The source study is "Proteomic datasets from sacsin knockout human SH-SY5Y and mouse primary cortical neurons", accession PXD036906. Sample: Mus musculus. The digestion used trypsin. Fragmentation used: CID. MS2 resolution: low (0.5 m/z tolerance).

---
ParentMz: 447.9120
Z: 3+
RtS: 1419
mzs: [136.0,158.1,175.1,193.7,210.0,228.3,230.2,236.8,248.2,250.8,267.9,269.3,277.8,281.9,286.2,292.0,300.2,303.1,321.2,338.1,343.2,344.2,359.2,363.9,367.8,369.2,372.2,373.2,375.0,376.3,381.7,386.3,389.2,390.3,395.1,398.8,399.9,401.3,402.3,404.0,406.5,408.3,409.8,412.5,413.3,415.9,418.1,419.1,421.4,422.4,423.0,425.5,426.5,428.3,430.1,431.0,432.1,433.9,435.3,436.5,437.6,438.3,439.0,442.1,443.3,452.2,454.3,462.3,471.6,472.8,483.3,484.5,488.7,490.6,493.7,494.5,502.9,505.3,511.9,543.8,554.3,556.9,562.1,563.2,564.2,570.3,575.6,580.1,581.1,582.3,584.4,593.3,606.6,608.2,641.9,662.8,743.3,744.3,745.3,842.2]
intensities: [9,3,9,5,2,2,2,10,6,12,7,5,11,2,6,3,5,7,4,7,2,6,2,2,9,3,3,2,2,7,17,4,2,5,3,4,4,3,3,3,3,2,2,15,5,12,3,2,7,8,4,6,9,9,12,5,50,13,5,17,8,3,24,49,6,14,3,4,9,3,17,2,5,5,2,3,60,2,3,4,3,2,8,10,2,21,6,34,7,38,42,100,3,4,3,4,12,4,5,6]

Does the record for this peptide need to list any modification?
Yes, the following: a TMT 6/10/11-plex tag on the N-terminus.

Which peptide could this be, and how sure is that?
{"[TMT6plex]-RNVYQNYR": "99%"}

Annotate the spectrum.
136.0: imm Y
175.1: y1
250.8: b2++
338.1: y2
381.7: b4++
386.3: b1
442.1: parent-H2O+++
452.2: y3
483.3: b2-NH3
484.5: b2-NH3 M+1
502.9: b6++
563.2: y4-NH3
564.2: y4-NH3 M+1
580.1: y4
581.1: y4 M+1
582.3: b3-NH3
584.4: b7++
743.3: y5
744.3: y5 M+1

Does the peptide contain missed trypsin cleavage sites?
1 altogether: after R1.